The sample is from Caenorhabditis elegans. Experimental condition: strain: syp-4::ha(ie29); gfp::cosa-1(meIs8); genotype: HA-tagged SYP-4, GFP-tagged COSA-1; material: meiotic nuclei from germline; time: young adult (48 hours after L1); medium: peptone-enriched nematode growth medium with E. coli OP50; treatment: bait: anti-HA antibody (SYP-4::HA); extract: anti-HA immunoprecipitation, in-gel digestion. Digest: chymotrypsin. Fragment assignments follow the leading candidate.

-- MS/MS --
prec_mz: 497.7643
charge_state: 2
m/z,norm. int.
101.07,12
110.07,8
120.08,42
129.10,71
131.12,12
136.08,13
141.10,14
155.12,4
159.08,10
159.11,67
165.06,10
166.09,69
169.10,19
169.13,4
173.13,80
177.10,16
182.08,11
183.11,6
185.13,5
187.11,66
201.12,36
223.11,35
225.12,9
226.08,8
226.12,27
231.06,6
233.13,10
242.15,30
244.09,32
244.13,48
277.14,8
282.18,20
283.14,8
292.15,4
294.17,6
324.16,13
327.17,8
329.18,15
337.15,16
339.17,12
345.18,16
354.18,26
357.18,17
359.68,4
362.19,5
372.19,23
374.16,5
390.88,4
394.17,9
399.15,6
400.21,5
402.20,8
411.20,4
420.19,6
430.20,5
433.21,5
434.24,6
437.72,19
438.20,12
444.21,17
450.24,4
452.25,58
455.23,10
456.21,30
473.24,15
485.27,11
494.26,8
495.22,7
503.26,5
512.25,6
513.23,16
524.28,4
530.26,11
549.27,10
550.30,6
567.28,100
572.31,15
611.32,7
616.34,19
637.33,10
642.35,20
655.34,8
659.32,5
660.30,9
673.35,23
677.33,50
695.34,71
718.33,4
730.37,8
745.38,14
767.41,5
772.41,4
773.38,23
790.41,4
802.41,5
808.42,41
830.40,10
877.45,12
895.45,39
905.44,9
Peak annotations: y5 at 567.28, int SL-CO at 173.13, y6 at 695.34, y1 at 166.09, a2 at 159.11, b2 at 187.11, y4 at 452.25, y6-H2O at 677.33, int DK at 244.13, immonium F at 120.08, y7 at 808.42, y8 at 895.45, int SL at 201.12, y2 at 223.11, int QD at 244.09, int LQ at 242.15, int QDK at 372.19, b3-H2O at 282.18, b2-H2O at 169.10, int SLQD at 444.21, int LQD at 357.18, int DKT at 345.18, int QDKT at 473.24, int SLQ at 329.18, y3 at 324.16, immonium Q at 101.07, y8-H2O at 877.45, y6-H2O++ at 339.17, int LQDK at 485.27, y5-H2O at 549.27, int TG at 159.08, int DKTG at 402.20, int DKT-H2O at 327.17, int SL-H2O at 183.11, y4-H2O at 434.24, b7 at 772.41, y7-H2O at 790.41
Ranking:
1. VSLQDKTGF	firm
Formula: C44H71N11O15
Calculated mass: 993.5131 Da
Precursor error: +0.9 ppm
Bond coverage: 8 of 8
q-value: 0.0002
Protein: Chymotrypsinogen A (P00766)
Position in protein: 31-39
Measured neutral mass: 993.514 Da
Peptide ends: one end was not made by the enzyme
Stretches of unproven order: none